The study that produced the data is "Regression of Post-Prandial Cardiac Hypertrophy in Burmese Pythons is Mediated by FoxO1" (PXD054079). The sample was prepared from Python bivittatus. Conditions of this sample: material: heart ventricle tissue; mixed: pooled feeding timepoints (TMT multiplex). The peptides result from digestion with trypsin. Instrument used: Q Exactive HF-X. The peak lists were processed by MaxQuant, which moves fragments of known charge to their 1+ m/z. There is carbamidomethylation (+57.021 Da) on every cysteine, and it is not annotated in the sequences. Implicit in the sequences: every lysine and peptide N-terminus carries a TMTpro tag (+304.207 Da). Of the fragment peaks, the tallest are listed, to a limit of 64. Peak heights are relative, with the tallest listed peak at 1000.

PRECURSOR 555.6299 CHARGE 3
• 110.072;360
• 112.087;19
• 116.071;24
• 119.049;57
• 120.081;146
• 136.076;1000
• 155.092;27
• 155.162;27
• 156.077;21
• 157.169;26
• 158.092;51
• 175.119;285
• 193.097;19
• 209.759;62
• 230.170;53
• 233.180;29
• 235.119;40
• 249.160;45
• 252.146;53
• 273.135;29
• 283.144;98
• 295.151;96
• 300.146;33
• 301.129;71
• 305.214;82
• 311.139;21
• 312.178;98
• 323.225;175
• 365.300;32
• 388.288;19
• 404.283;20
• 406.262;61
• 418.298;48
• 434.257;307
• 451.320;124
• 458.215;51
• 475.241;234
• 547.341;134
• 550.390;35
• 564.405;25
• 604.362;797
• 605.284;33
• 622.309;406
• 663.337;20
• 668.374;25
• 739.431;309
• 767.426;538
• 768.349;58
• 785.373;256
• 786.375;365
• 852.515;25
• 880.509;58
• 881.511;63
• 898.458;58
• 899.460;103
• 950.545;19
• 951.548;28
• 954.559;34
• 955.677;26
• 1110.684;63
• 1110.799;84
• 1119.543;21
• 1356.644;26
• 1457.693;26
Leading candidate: ELGYIYFYHR, probability 0.99
Modifications: only the fixed ones
Elemental formula: C75[13C]7H114N16[15N]2O19
Calculated monoisotopic mass: 1663.8683 Da
Error: -0.3 ppm
Share of listed intensity explained: 76%
Cleavages seen: 9 of 9
Precursor neutral mass: 1663.868 Da
Order not fixed by the main ion series: none
Labelled peaks:
110.072 → immonium H
112.087 → immonium R-NH3
120.081 → immonium F
136.076 → immonium Y
158.092 → y1-NH3
175.119 → y1
273.135 → internal YH-CO
283.144 → internal YF-CO
295.151 → y2-NH3
301.129 → internal YH
305.214 → intact tag
311.139 → internal YF
312.178 → y2
406.262 → a1
434.257 → b1
458.215 → y3-NH3
475.241 → y3
547.341 → b2
604.362 → b3
605.284 → y4-NH3
622.309 → y4
739.431 → a4
767.426 → b4
768.349 → y5-NH3
785.373 → y5
852.515 → a5
880.509 → b5
881.511 → b5 iso1
898.458 → y6